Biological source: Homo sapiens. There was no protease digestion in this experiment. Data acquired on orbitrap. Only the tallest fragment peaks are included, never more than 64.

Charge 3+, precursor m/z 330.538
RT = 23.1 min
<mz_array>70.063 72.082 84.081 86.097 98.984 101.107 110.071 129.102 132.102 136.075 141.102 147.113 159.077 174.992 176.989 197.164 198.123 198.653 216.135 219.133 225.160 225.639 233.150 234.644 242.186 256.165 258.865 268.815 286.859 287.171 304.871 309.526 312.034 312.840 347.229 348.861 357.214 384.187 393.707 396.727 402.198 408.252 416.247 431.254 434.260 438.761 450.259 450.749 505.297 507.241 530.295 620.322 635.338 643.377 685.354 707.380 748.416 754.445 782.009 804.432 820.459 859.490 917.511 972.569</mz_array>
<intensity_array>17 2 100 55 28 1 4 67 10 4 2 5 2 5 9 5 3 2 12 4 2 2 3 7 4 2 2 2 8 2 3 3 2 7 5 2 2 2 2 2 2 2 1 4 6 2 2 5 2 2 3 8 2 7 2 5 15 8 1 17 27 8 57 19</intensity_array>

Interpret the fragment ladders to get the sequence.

Neutral mass 988.592 Da (precursor m/z 330.538, 3+).

Beginning at water plus a proton (19.018), read the y ions from the C-terminus:
y1 132.102: +113.084 = L/I
y2 219.133: +87.031 = S
y3 347.229: +128.096 = K
y4 434.260: +87.031 = S
y5 505.297: +71.037 = A
y6 620.322: +115.025 = D
y7 748.416: +128.094 = K
From the final y ion to the full peptide (MH+): 241.18 = a gap (could be K + L/I, in either order)

b ions: N-terminus first, starting mass one proton (1.007):
b2 242.186: +241.179 = a gap (could be K + L/I, in either order)
b 643.377: +401.191 = an unassigned stretch
Gap between the last b ion and the whole peptide (MH+, less water): 328.21 = an unassigned stretch

Together the steps give {241.179}KDASKSL, with each open stretch written as its mass. Any L could be I.

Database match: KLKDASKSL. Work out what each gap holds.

241.179: KL, 241.179 by calculation
Its calculated mass is 988.592 Da, and the precursor gives 988.592.

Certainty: 99%
What each peak is: Imm-K-NH3 (84.081), Imm-L/I (86.097), a(1) (101.107), y(1) (132.102), y(2) (219.133), b(2)-NH3 (225.160), b(4)-NH3++ (234.644), b(2) (242.186), int. ASK (287.171), y(3) (347.229), int. LKD (357.214), int. KDAS (402.198), y(4)-H2O (416.247), y(8)++ (431.254), y(4) (434.260), y(5) (505.297), y(6) (620.322), b(6) (643.377), y(7) (748.416), b(7)-NH3 (754.445)